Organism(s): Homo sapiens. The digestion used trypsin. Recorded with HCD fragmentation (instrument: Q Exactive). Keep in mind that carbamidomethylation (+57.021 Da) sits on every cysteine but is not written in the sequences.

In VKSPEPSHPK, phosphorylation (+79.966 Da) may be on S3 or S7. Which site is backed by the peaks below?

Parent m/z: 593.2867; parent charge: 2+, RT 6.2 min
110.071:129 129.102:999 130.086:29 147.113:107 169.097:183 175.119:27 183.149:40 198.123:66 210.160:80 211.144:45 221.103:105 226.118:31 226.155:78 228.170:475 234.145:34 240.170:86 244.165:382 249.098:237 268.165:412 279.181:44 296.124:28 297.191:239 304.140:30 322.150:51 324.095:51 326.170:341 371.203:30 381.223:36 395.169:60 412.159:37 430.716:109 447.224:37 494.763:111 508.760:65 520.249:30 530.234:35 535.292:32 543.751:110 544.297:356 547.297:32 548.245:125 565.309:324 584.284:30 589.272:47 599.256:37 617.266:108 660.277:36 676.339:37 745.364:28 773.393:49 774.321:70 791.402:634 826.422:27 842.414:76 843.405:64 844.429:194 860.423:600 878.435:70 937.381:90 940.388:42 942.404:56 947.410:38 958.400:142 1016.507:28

VKS[Phospho]PEPSHPK, modified at S3. Putting the modification on S3 matches b3 at 395.169, y5 at 565.309 and y7 at 791.402; putting it on S7 does not.

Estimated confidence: 0.99
Peak identities:
147.11	y1
244.17	y2
381.22	y3
565.31	y5
791.40	y7
958.40	y8
543.75	y9++
228.17	b2
395.17	b3
942.40	b8
129.10	y1-H2O
130.09	y1-NH3
226.16	y2-H2O
547.30	y5-H2O
676.34	y6-H2O
773.39	y7-H2O
860.42	y8-H3PO4
940.39	y8-H2O
430.72	y8-H3PO4++
494.76	y9-H3PO4++
210.16	b2-H2O
211.14	b2-NH3
297.19	b3-H3PO4
844.43	b8-H3PO4
544.30	precursor-H3PO4++
584.28	precursor-H2O++
304.14	PSH-H2O internal
322.15	PSH internal
548.25	PEPSH internal
110.07	Imm-H